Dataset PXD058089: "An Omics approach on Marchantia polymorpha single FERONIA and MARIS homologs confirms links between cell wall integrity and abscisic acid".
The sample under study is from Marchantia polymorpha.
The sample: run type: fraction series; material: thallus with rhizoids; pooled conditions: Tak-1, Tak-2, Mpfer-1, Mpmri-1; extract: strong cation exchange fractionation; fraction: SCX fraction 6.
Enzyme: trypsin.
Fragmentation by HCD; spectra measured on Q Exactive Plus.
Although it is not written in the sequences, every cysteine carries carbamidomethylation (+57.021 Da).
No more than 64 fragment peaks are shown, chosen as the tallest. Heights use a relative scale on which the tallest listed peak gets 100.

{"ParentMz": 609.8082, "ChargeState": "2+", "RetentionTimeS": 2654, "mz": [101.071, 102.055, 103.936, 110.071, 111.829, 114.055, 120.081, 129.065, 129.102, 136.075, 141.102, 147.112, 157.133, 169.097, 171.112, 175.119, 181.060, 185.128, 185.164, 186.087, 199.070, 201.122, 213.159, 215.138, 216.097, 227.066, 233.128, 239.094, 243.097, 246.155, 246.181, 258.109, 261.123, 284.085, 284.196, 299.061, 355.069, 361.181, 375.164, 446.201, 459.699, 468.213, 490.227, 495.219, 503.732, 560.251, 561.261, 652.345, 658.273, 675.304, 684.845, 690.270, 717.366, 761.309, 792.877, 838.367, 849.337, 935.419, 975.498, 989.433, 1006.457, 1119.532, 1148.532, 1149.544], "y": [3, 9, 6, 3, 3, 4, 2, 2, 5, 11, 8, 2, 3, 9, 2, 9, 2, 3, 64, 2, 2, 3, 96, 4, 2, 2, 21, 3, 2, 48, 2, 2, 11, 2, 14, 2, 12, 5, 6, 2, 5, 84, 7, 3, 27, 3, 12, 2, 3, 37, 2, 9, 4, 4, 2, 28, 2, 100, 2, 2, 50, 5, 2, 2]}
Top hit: VLAPYNAEDAR
Est. probability: 99%
PTMs: none | Theoretical neutral mass: 1217.6041 Da | Precursor error: -1.8 ppm | Share of listed intensity explained: 88% | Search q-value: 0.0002
Fragment annotation: imm(E) at 102.055, imm(Y) at 136.075, internal AP-CO at 141.102, internal LA-CO at 157.133, internal AP at 169.097, y1 at 175.119, internal LA at 185.128, a2 at 185.164, internal NA at 186.087, b2 at 213.159, internal PY-CO at 233.128, y2 at 246.155, internal PY at 261.123, b3 at 284.196, y3 at 361.181, internal PYN at 375.164, internal APYN at 446.201, y8-NH3^2+ at 459.699, y8^2+ at 468.213, y4 at 490.227, y9-NH3^2+ at 495.219, y9^2+ at 503.732, y5 at 561.261, y6-NH3 at 658.273, y6 at 675.304, internal PYNAED at 690.270, y7 at 838.367, y8 at 935.419, y9-NH3 at 989.433, y9 at 1006.457, y10 at 1119.532